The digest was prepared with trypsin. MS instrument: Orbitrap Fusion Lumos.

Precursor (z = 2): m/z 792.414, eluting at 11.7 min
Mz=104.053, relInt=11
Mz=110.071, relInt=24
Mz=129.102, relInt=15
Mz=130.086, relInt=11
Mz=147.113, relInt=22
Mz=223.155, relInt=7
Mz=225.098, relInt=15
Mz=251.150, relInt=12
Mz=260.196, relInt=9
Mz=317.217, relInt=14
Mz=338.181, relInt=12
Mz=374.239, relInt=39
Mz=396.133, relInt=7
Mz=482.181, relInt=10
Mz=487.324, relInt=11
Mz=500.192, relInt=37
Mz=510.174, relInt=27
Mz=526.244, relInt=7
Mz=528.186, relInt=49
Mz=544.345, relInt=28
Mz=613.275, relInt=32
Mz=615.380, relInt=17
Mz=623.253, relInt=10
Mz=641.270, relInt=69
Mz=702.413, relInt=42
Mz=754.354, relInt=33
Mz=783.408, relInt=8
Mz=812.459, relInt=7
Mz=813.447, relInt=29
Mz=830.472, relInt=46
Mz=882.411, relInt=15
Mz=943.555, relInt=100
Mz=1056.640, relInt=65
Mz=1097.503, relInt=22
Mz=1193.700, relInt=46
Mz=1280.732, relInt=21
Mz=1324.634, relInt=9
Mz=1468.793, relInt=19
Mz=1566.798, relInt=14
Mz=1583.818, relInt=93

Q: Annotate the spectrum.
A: [(147.113, "y1+"), (260.196, "y2+"), (317.217, "y3+"), (374.239, "y4+"), (487.324, "y5+"), (544.345, "y6+"), (615.380, "y7+"), (702.413, "y8+"), (830.472, "y9+"), (943.555, "y10+"), (1056.640, "y11+"), (1193.700, "y12+"), (1280.732, "y13+"), (1468.793, "y15+"), (528.186, "b5+"), (641.270, "b6+"), (754.354, "b7+"), (882.411, "b8+"), (1097.503, "b11+"), (1324.634, "b14+"), (129.102, "y1-H2O+"), (130.086, "y1-NH3+"), (812.459, "y9-H2O+"), (813.447, "y9-NH3+"), (510.174, "b5-H2O+"), (623.253, "b6-H2O+"), (500.192, "a5+"), (613.275, "a6+"), (783.408, "precursor-H2O++"), (1583.818, "precursor+"), (223.155, "int. HL-CO"), (225.098, "int. SH"), (251.150, "int. HL"), (338.181, "int. SHL"), (104.053, "imm(M)"), (110.071, "imm(H)")]

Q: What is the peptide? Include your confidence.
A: {"DGMSHLIQSAGLGGLK": "confident"}

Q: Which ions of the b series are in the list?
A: b5, b6, b7, b8, b11 and b14.

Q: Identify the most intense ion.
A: The signal at m/z 943.555 is annotated y10+: the last 10 residues (IQSAGLGGLK), charge 1+.